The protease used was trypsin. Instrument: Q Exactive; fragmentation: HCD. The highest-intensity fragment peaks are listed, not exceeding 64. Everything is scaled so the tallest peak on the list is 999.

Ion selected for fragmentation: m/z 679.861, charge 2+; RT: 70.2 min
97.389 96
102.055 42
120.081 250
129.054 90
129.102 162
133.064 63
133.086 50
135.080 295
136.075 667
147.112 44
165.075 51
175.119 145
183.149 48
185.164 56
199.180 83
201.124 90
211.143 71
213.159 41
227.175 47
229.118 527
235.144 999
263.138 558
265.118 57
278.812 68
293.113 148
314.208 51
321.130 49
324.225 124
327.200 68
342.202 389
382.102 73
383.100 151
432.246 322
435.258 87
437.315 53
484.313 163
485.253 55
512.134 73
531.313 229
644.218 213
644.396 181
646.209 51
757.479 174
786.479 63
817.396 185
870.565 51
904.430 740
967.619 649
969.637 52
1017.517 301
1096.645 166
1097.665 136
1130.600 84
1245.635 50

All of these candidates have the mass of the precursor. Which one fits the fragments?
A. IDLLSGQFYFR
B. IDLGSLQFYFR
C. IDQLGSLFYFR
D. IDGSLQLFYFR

Option A. Matching the b and y ions to the spectrum gives 9 for A, 7 for B, 5 for C and 5 for D.

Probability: 99%
Explained peaks:
175.119,y1
485.253,y3
817.396,y6
904.430,y7
1017.517,y8
1130.600,y9
1245.635,y10
229.118,b2
342.202,b3
201.124,a2
314.208,a3
120.081,F immonium
136.075,Y immonium